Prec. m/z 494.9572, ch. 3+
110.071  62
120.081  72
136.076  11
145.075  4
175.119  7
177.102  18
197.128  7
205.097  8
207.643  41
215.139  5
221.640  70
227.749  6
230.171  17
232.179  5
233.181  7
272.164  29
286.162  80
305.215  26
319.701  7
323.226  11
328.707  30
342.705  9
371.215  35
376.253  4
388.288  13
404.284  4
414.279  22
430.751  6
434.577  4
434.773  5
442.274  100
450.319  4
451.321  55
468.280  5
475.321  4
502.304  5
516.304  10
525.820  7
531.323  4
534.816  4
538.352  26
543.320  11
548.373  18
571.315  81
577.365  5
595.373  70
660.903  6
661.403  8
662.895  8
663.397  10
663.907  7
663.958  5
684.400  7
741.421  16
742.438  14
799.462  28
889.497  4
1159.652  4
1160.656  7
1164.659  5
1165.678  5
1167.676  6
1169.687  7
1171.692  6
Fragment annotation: [(451.321, "y1 +K[TMTpro]"), (538.352, "y2 +S"), (595.373, "y3 +G"), (742.438, "y4 +F"), (799.462, "y5 +G"), (442.274, "b1 +[TMTpro]-H"), (221.640, "b1^2"), (571.315, "b2 +E"), (286.162, "b2^2"), (684.400, "b3 +I"), (342.705, "b3^2"), (741.421, "b4 +G"), (371.215, "b4^2"), (577.365, "y3-18"), (414.279, "a1"), (543.320, "a2"), (177.102, "int GF-28"), (205.097, "int GF"), (110.071, "Imm-H"), (120.081, "Imm-F"), (305.215, "cleaved tag")]
Call: [TMTpro]-HEIGFGSK[TMTpro]
How sure: very high, 99%
Modified residues: a TMTpro tag on the N-terminus and a TMTpro tag on K8
Intensity explained: 69%
Bonds covered: 7 of 7
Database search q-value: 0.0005
Protein: Parkinson disease protein 7 (PARK7, Q99497)
Precursor neutral mass: 1481.850 Da

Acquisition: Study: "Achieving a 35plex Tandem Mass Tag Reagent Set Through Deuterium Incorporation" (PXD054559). The specimen is from Homo sapiens. Experimental condition: material: cells. The protease here was trypsin. Acquired with HCD fragmentation.